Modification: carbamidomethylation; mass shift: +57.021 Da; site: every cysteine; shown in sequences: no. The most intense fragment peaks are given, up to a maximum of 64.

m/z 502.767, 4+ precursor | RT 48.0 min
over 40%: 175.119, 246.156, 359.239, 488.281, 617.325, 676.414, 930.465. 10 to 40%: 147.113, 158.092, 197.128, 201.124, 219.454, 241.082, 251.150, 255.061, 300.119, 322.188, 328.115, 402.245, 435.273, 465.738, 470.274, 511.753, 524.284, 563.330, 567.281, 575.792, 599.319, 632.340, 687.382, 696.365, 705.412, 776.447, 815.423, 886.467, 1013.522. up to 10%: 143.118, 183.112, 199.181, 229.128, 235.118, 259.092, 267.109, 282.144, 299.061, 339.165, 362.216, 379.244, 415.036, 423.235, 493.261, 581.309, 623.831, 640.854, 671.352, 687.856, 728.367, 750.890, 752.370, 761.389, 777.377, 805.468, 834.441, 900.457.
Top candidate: KIHEEEVRELQEQ(deam)LAR
Confidence in the match: very high, 99%
Calculated mass: 2007.0385 Da
From protein: Glial fibrillary acidic protein (GFAP, P14136)
Precursor neutral mass: 2007.039 Da
Order taken from the database: K1-H3, E5-E9
Assigned peaks:
mz,ion
175.119,y1
246.156,y2
359.239,y3
488.281,y4
617.325,y5
750.890,y12^2
379.244,b3
575.792,b9^2
632.340,b10^2
696.365,b11^2
158.092,y1-NH3
229.128,y2-NH3
470.274,y4-H2O
599.319,y5-H2O
728.367,y6-NH3
362.216,b3-NH3
567.281,b9-NH3^2
623.831,b10-NH3^2
687.856,b11-NH3^2
752.370,b12-NH3^2

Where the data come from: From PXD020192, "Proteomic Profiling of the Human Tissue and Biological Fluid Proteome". This sample is of Homo sapiens origin. Recorded for this sample: material: medulla oblongata; clinical group: normal. Protease: trypsin. The instrument in this experiment was Q Exactive HF; ions were fragmented by HCD.